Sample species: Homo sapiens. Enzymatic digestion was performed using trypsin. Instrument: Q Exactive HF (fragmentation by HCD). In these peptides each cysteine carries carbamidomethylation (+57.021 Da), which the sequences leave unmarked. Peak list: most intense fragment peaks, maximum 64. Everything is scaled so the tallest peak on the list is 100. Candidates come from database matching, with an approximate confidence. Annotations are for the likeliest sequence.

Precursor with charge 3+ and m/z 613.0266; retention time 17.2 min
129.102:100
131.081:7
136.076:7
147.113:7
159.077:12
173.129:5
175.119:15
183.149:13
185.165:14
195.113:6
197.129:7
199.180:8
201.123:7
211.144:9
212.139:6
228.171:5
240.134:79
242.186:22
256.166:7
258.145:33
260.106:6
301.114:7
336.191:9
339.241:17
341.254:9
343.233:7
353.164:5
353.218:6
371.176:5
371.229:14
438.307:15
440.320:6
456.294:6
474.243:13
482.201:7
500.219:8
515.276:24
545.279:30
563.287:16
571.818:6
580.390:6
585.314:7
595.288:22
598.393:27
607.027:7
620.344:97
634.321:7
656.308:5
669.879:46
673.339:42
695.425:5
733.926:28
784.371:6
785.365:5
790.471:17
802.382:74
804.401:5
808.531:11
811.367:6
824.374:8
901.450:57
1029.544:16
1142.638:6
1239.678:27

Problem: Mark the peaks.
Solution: 131.08: a2; 159.08: b2; 173.13: internal TV-CO; 175.12: y1; 183.15: internal PL-CO; 197.13: internal VP; 201.12: internal TV; 211.14: internal PL; 228.17: internal KV; 240.13: b3-H2O; 242.19: internal IK; 258.15: b3; 339.24: internal PLK; 341.25: internal VIK; 343.23: a4; 353.22: b4-H2O; 371.23: b4; 438.31: internal IKVP; 474.24: y4; 515.28: y9 2+; 545.28: y5; 571.82: y10 2+; 598.39: b6; 607.03: p-H2O 3+; 620.34: y11 2+; 656.31: y6-NH3; 669.88: y12 2+; 673.34: y6; 733.93: y13 2+; 784.37: y7-H2O; 790.47: y14 2+; 802.38: y7; 808.53: b8; 901.45: y8; 1029.54: y9; 1142.64: y10; 1239.68: y11

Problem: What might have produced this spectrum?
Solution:
1. GTVIKVPLKVEQANNAR | secure, 99%

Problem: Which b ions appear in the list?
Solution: b2, b3, b4, b6 and b8.